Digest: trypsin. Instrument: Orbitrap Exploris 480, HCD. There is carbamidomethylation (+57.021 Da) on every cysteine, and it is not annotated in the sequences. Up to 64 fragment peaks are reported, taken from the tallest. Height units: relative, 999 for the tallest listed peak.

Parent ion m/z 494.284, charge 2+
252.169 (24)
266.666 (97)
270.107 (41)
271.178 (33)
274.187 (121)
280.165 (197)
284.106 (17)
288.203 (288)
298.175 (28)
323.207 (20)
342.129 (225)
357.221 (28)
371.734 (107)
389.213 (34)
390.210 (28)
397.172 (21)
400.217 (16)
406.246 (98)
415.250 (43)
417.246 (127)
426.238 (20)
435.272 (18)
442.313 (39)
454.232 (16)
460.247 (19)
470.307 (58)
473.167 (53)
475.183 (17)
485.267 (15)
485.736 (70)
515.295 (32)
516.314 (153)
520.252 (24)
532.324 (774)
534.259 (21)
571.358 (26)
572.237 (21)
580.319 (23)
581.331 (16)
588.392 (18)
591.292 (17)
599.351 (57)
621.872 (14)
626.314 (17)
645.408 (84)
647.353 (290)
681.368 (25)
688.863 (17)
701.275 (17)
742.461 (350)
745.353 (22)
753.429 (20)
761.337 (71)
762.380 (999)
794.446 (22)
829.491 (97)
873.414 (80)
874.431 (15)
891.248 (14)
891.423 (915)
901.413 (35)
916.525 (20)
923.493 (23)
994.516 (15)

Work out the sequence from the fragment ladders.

Converting the precursor at m/z 494.284 (2+) to neutral mass gives 986.553 Da.

With water plus a proton (19.018) as the starting point, the y ladder from the C-terminus reads:
y2 288.203: +269.185 = a mass that would fit L/I + R
y3 435.272: +147.069 = F
y4 532.324: +97.052 = P
y5 645.408: +113.084 = L/I
y6 742.461: +97.053 = P
y7 829.491: +87.030 = S
y8 916.525: +87.034 = S
Difference between MH+ and the last y ion: 71.04 = A

So far the sequence reads ASSPLPF<269.185>, with masses in place of the unread parts. L stands for leucine or isoleucine, which have the same mass.

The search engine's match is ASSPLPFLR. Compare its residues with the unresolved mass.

- LR: calculated 269.185, observed 269.185
Peptide mass: 986.555 Da (calculated).

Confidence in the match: 99%
Fragment assignments: y(4)^2+ 266.666, y(2)-NH3 271.178, int SPL-H2O 280.165, y(2) 288.203, int SPL 298.175, y(5)^2+ 323.207, y(6)^2+ 371.734, y(7)-H2O^2+ 406.246, y(7)^2+ 415.250, y(3) 435.272, y(4)-NH3 515.295, y(4) 532.324, y(5) 645.408, y(6) 742.461, y(7) 829.491, y(8) 916.525